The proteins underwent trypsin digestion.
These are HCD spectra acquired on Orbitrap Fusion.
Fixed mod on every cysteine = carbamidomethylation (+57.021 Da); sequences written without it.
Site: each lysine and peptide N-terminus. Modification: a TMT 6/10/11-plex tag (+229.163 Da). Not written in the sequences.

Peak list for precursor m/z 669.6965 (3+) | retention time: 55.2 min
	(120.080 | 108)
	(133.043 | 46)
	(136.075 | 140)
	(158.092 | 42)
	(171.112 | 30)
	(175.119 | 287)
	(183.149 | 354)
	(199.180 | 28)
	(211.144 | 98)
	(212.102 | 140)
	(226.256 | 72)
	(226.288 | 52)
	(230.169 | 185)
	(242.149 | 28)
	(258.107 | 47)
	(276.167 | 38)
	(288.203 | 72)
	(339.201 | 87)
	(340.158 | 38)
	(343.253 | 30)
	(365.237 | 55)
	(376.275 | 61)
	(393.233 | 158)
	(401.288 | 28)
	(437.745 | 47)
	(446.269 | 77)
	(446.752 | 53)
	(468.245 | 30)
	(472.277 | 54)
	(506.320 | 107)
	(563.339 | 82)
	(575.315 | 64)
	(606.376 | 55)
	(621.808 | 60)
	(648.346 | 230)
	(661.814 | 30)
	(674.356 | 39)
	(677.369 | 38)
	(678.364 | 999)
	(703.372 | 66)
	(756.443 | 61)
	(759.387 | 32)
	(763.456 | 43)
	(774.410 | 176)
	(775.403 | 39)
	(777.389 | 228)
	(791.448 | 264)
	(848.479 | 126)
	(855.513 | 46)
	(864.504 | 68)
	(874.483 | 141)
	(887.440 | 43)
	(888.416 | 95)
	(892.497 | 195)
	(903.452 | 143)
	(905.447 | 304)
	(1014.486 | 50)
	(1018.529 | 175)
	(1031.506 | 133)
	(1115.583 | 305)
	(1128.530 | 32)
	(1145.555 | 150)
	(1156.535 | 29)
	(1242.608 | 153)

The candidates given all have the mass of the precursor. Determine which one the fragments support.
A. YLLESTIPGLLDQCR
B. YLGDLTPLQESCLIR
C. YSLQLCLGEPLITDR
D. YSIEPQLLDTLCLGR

Option B.

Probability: 0.99
Ion assignments: imm C(cam) (133.043) | imm Y (136.075) | y(1)-17 (158.092) | internal LG (171.112) | y(1) (175.119) | internal PL-28 (183.149) | internal PL (211.144) | cleaved tag (230.169) | internal LQ (242.149) | internal QE (258.107) | y(2) (288.203) | internal PLQ (339.201) | a(1) (365.237) | b(1) (393.233) | y(3) (401.288) | internal PLQE (468.245) | b(2) (506.320) | b(3) (563.339) | y(5) (648.346) | b(4) (678.364) | y(6)-18 (759.387) | a(5) (763.456) | y(6) (777.389) | b(5) (791.448) | a(6) (864.504) | b(6)-18 (874.483) | y(7)-18 (887.440) | y(7)-17 (888.416) | b(6) (892.497) | y(7) (905.447) | y(8) (1018.529) | y(9) (1115.583)